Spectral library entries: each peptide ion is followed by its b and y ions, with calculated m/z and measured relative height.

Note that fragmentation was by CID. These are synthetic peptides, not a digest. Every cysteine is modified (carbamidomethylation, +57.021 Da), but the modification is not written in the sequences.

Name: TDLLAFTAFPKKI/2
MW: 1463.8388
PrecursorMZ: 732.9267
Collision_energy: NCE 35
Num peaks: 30
217.082 4 b2
260.197 27 y2
330.166 39 b3
352.229 1 y6^2+
388.292 10 y3
443.250 13 b4
476.287 2 y8^2+
485.345 100 y4
511.805 9 y9^2+
514.287 22 b5
568.347 19 y10^2+
603.332 7 b11^2+
624.889 98 y11^2+
632.413 59 y5
661.356 17 b6
667.379 46 b12^2+
682.403 17 y12^2+
703.450 50 y6
762.403 10 b7
804.498 59 y7
833.440 31 b8
951.566 85 y8
980.509 37 b9
1022.603 93 y9
1077.562 3 b10
1135.687 21 y10
1205.656 7 b11
1248.771 4 y11
1333.751 2 b12
1363.798 1 y12

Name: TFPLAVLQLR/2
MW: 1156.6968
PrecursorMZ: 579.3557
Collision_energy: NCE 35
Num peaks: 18
175.119 1 y1
249.123 5 b2
288.203 2 y2
346.176 1 b3
416.262 5 y3
455.298 100 y8^2+
459.260 1 b4
528.832 1 y9^2+
529.346 5 y4
530.297 3 b5
628.414 4 y5
629.366 4 b6
699.451 4 y6
742.450 3 b7
812.535 1 y7
870.508 2 b8
909.588 21 y8
983.592 1 b9

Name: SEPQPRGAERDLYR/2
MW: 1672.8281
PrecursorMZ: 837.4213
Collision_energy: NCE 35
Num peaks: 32
314.135 1 b3
338.182 1 y2
376.688 1 b7^2+
412.206 1 b8^2+
442.193 1 b4
451.266 26 y3
461.741 1 y7^2+
476.728 1 b9^2+
490.251 2 y8^2+
539.246 4 b5
566.293 22 y4
568.302 2 y9^2+
612.292 9 b11^2+
616.828 2 y10^2+
668.834 2 b12^2+
680.858 2 y11^2+
695.347 6 b6
722.394 14 y5
729.384 100 y12^2+
750.365 29 b13^2+
752.369 3 b7
823.406 3 b8
851.437 1 y6
922.474 2 y7
952.448 21 b9
979.496 9 y8
1108.549 11 b10
1223.576 14 b11
1232.649 1 y10
1336.660 1 b12
1457.761 1 y12
1499.724 3 b13

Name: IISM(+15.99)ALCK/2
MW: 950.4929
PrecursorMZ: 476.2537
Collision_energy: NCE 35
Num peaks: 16
147.113 1 y1
227.175 21 b2
246.136 1 y4^2+
307.143 5 y2
314.207 1 b3
363.170 6 y6^2+
419.712 3 y7^2+
420.228 3 y3
461.243 2 b4
491.265 3 y4
532.280 2 b5
638.300 3 y5
645.364 3 b6
725.332 100 y6
805.395 4 b7
838.416 4 y7

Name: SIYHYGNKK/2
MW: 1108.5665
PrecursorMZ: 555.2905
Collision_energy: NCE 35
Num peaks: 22
201.123 8 b2
251.126 1 b4^2+
275.208 3 y2
305.171 1 y5^2+
361.169 1 b6^2+
364.187 5 b3
373.701 14 y6^2+
389.251 2 y3
418.190 1 b7^2+
446.272 34 y4
455.233 100 y7^2+
482.238 3 b8^2+
501.246 17 b4
511.775 11 y8^2+
609.336 30 y5
664.309 15 b5
721.330 4 b6
746.394 44 y6
835.373 10 b7
909.458 33 y7
963.468 33 b8
1022.542 1 y8

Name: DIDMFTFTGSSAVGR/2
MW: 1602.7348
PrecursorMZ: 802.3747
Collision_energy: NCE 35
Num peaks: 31
229.118 1 b2
232.140 10 y2
317.169 1 y7^2+
331.209 16 y3
344.145 20 b3
402.246 17 y4
475.186 12 b4
489.278 29 y5
491.751 1 y10^2+
565.285 2 y11^2+
576.310 38 y6
622.254 38 b5
630.806 6 y12^2+
633.331 86 y7
688.319 14 y13^2+
723.302 32 b6
734.379 85 y8
744.861 3 y14^2+
870.370 27 b7
881.448 65 y9
971.418 45 b8
982.495 100 y10
1028.439 11 b9
1115.471 16 b10
1129.564 47 y11
1202.503 5 b11
1260.604 7 y12
1273.541 8 b12
1372.609 43 b13
1375.631 7 y13
1429.630 6 b14